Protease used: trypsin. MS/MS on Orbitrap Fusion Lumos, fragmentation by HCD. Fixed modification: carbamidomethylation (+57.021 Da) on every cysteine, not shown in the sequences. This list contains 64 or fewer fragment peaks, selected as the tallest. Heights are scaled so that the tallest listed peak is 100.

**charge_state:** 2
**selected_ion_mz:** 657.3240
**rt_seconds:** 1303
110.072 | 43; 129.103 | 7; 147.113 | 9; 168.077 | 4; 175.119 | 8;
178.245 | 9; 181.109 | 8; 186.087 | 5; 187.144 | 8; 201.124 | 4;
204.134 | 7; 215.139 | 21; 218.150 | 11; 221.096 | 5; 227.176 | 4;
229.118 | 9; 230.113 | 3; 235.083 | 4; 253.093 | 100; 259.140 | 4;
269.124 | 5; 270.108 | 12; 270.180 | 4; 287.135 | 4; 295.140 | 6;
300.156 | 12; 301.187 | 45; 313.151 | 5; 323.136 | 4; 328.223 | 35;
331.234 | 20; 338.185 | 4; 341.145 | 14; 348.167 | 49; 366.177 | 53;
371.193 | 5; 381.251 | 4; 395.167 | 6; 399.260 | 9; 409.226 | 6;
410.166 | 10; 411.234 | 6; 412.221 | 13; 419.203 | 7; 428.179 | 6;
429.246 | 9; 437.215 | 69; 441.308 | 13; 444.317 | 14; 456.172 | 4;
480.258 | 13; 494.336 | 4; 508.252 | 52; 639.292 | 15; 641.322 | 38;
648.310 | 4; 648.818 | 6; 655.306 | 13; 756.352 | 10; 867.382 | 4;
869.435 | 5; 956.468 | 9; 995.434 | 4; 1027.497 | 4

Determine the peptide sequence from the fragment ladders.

The precursor's neutral mass is 1312.633 Da, given m/z 657.3240 and charge 2+.

Start at 19.018 (water plus a proton) and follow the y series from the C-terminus:
y1 147.113: +128.095 = K
y2 204.134: +57.021 = G
y3 301.187: +97.053 = P
y4 429.246: +128.059 = Q
y6 641.322: +212.076 = tentatively D + P, order unknown
y7 756.352: +115.030 = D
y8 869.435: +113.083 = L/I
y9 956.468: +87.033 = S
y10 1027.497: +71.029 = A
Remainder from the last y ion to MH+: 286.14 = a gap, not read here

In the b series, reading runs from the N-terminus and begins at a proton (1.007):
b2 186.087: +185.080 = tentatively A + N, or G + Q, order unknown
b3 287.135: +101.048 = T

Result: [185.080]TASLD[212.076]QPGK, incomplete where a mass is shown. I and L are not distinguished.

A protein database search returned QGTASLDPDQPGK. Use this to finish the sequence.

185.080: QG, 185.080 by calculation
212.076: PD, 212.080 by calculation
Calculated mass 1312.626 Da; observed 1312.633 Da.

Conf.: confident, 99%
Annotated peaks:
* 147.113 = y1
* 204.134 = y2
* 301.187 = y3
* 429.246 = y4
* 641.322 = y6
* 756.352 = y7
* 869.435 = y8
* 956.468 = y9
* 1027.497 = y10
* 186.087 = b2
* 287.135 = b3
* 129.103 = y1-H2O
* 411.234 = y4-H2O
* 412.221 = y4-NH3
* 168.077 = b2-H2O
* 269.124 = b3-H2O
* 270.108 = b3-NH3
* 341.145 = b4-NH3
* 428.179 = b5-NH3
* 655.306 = b7-H2O
* 867.382 = b9-H2O
* 259.140 = a3
* 648.310 = precursor-H2O^2+
* 230.113 = int GTA
* 456.172 = int DPDQ